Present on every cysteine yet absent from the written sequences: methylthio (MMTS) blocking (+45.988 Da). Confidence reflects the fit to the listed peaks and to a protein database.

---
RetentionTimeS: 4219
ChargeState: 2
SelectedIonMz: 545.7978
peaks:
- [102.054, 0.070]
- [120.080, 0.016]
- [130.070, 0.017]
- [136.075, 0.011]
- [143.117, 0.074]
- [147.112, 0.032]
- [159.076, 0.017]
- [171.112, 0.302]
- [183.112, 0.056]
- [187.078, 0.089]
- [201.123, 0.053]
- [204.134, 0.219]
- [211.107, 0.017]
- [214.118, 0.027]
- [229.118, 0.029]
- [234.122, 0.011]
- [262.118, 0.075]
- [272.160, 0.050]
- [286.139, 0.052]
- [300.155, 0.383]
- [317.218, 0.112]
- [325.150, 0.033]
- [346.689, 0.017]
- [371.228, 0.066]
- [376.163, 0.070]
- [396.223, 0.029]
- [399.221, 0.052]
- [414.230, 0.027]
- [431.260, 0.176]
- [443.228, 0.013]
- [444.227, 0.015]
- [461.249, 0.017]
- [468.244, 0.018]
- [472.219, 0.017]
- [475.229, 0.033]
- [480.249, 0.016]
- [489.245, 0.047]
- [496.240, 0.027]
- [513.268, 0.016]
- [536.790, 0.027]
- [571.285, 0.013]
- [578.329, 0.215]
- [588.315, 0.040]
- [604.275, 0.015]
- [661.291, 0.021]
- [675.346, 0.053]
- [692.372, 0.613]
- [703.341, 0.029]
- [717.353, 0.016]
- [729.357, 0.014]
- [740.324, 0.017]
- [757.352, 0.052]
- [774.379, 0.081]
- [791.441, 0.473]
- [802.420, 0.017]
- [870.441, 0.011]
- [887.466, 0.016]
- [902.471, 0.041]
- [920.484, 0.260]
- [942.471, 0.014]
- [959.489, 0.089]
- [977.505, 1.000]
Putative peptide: LGEVNFNIGK (99%)
Mods: none | Molecular formula: C49H79N13O15 | Bond coverage: 9 of 9 | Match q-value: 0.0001
Assignments: 102.054 is E immonium | 120.080 is F immonium | 143.117 is a2 | 147.112 is y1 | 171.112 is b2 | 201.123 is internal EV-CO | 204.134 is y2 | 211.107 is internal EV-H2O | 214.118 is internal VN | 229.118 is internal EV | 234.122 is internal NF-CO | 262.118 is internal NF | 272.160 is a3 | 286.139 is internal GEV | 300.155 is b3 | 317.218 is y3 | 346.689 is y6^2 | 371.228 is a4 | 376.163 is internal NFN | 396.223 is y7^2 | 399.221 is b4 | 414.230 is y4-NH3 | 431.260 is y4 | 475.229 is internal VNFN | 480.249 is y9-H2O^2 | 489.245 is internal NFNI | 496.240 is b5-NH3 | 513.268 is b5 | 536.790 is precursor-H2O^2 | 578.329 is y5 | 675.346 is y6-NH3 | 692.372 is y6 | 757.352 is b7-NH3 | 774.379 is b7 | 791.441 is y7 | 870.441 is b8-NH3 | 887.466 is b8 | 902.471 is y8-H2O | 920.484 is y8 | 959.489 is y9-H2O | 977.505 is y9

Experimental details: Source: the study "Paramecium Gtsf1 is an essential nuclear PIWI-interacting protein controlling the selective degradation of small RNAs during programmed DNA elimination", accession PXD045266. Sample organism: Paramecium triaurelia. Sample details: strain: 51; material: whole cells; time: about 1.5 h before onset of autogamy; extract: anti-FLAG immunoprecipitation. The digestion used trypsin. Acquisition instrument: LTQ Orbitrap Elite.